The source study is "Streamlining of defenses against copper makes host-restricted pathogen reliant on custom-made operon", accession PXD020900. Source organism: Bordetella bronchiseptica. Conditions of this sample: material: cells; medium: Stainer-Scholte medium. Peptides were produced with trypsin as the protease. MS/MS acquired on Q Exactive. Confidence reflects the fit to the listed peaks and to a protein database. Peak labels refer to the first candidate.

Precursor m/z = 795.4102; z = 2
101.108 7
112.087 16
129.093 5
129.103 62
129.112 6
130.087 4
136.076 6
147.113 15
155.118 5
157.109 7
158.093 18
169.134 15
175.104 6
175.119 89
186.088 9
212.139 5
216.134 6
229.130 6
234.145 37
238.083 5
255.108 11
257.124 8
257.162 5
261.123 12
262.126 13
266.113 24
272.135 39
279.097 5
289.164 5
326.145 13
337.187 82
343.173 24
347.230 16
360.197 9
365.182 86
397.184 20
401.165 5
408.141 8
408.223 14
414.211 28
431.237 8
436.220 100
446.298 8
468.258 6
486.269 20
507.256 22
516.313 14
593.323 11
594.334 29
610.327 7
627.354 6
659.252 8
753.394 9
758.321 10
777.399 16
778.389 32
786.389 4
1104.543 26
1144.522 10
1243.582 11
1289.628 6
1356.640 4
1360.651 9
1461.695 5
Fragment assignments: 147.113 (y1); 234.145 (y2); 347.230 (y3); 446.298 (y4); 1104.543 (y10); 1289.628 (y13); 1360.651 (y14); 1461.695 (y15); 486.269 (b6); 1144.522 (b12); 1243.582 (b13); 129.103 (y1-H2O); 130.087 (y1-NH3); 216.134 (y2-H2O); 212.139 (b2-H2O); 468.258 (b6-H2O); 753.394 (b9-H2O); 101.108 (a1); 786.389 (p-H2O(2+))
Peptide: KTAGGAPSTDEEVLSK
Confidence: very likely, 90%
Theoretical neutral mass: 1588.7944 Da
Precursor error: +7.2 ppm
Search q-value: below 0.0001
Protein match: DNA polymerase I (polA, A0ABR4REW5)
Residues: 609-624
Species: Bordetella bronchiseptica
Residues whose order the peaks leave open: G4-A6, P7-E12